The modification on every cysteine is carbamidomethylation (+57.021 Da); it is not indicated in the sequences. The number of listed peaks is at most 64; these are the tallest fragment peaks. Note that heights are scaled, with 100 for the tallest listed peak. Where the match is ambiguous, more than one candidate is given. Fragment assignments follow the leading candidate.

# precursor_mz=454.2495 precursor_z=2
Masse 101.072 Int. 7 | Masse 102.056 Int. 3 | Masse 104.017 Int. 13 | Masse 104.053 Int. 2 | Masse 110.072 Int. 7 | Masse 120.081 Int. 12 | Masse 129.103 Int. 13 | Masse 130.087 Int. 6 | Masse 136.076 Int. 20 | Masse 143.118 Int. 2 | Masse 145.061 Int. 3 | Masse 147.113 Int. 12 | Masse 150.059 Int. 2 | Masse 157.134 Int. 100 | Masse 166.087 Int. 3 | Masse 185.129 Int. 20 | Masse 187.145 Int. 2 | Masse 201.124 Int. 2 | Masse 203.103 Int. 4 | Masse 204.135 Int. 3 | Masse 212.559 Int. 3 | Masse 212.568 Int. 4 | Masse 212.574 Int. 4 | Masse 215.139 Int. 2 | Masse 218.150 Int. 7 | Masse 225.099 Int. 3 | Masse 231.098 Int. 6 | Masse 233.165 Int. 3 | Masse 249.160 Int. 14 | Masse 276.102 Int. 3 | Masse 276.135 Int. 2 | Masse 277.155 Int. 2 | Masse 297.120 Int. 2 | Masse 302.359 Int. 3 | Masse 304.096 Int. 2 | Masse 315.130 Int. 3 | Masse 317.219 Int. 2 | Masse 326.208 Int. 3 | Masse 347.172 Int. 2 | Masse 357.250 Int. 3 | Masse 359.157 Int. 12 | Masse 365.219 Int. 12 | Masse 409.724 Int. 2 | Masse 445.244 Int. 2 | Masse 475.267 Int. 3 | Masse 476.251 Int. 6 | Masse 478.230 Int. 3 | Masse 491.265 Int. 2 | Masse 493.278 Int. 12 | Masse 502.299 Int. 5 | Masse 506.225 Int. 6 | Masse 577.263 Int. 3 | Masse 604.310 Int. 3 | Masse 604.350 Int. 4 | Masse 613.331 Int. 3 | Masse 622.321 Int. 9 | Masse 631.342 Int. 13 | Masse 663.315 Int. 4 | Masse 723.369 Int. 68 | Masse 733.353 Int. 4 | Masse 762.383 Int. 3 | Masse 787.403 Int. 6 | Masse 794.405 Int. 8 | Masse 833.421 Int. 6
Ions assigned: Imm-Q at 101.072; Imm-E at 102.056; Imm-F at 120.081; y1-H2O at 129.103; y1-NH3 at 130.087; y1 at 147.113; a2 at 157.134; b2 at 185.129; internal IT-CO at 187.145; y2-NH3 at 201.124; internal TE-CO at 203.103; internal IT at 215.139; y2 at 218.150; internal TE at 231.098; internal QF at 276.135; internal QFA at 347.172; internal TEQ at 359.157; y3 at 365.219; y7-H2O^2 at 409.724; prec-H2O^2 at 445.244; y4-H2O at 475.267; y4-NH3 at 476.251; y4 at 493.278; internal TEQF at 506.225; y5-H2O at 604.310; y5 at 622.321; y6 at 723.369
Interpretation: AITEQFAK, firm
Mods: none; Elemental formula: C41H66N10O13; Calculated mass: 906.4811 Da; Share of listed intensity explained: 66%; Residues the ladder does not order: A1-I2

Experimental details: This sample is of Legionella pneumophila origin. Proteins were cut into peptides with trypsin. For these measurements the instrument was Q Exactive and fragmentation was done by HCD.